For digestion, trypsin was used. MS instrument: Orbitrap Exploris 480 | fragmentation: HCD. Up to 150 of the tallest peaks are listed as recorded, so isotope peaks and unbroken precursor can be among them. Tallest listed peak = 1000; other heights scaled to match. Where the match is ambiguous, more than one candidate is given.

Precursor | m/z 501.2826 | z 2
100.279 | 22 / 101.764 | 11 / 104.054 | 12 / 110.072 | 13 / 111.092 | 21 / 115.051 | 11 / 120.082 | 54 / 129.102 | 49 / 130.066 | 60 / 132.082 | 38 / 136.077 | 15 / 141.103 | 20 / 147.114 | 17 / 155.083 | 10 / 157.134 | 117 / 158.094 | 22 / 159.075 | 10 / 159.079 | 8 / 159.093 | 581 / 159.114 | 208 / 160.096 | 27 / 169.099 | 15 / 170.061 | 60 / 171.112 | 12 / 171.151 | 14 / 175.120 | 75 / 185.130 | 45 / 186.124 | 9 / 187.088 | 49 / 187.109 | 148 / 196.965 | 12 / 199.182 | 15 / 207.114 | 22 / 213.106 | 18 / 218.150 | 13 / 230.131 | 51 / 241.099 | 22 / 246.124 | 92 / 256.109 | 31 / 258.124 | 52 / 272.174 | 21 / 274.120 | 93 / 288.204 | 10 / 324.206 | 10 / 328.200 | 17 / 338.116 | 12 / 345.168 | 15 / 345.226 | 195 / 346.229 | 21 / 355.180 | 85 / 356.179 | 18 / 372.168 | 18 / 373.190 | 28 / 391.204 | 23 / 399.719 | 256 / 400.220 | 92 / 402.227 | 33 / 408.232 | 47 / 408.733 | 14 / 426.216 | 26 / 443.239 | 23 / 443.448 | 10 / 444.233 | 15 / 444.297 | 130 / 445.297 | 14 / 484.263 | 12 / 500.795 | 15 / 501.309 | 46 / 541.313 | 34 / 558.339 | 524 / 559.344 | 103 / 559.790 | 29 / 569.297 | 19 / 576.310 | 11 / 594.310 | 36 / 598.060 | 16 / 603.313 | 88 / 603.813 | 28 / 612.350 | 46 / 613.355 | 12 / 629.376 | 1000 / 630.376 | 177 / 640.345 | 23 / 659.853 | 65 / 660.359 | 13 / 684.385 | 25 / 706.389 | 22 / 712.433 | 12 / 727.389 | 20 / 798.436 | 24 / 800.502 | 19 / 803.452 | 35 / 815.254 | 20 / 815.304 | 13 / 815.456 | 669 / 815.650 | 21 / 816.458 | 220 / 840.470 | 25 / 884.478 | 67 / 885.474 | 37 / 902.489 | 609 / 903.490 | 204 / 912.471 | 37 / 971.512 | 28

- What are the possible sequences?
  {"VSWANVGLR": "99%"}

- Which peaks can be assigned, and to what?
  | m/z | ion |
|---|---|
| 175.12 | y1 |
| 288.20 | y2 |
| 345.23 | y3 |
| 444.30 | y4 |
| 558.34 | y5 |
| 629.38 | y6 |
| 815.46 | y7 |
| 408.23 | y7^2 |
| 902.49 | y8 |
| 187.11 | b2 |
| 373.19 | b3 |
| 158.09 | y1-NH3 |
| 328.20 | y3-NH3 |
| 541.31 | y5-NH3 |
| 612.35 | y6-NH3 |
| 798.44 | y7-NH3 |
| 399.72 | y7-NH3^2 |
| 884.48 | y8-H2O |
| 443.24 | y8-NH3^2 |
| 169.10 | b2-H2O |
| 355.18 | b3-H2O |
| 426.22 | b4-H2O |
| 159.11 | a2 |
| 171.11 | int. GL |
| 230.13 | int. WA-CO |
| 246.12 | int. SW-CO |
| 256.11 | int. SW-H2O |
| 258.12 | int. WA |
| 274.12 | int. SW |
| 372.17 | int. WAN |
| 159.09 | immonium W |
| 160.10 | immonium W 13C |
| 346.23 | y3 13C |
| 356.18 | b3-H2O 13C |
| 400.22 | y7-NH3^2 13C |
| 408.73 | y7^2 13C |
| 445.30 | y4 13C |
| 559.34 | y5 13C |
| 613.36 | y6-NH3 13C |
| 630.38 | y6 13C |
| 816.46 | y7 13C |
| 885.47 | y8-H2O 13C |
| 903.49 | y8 13C |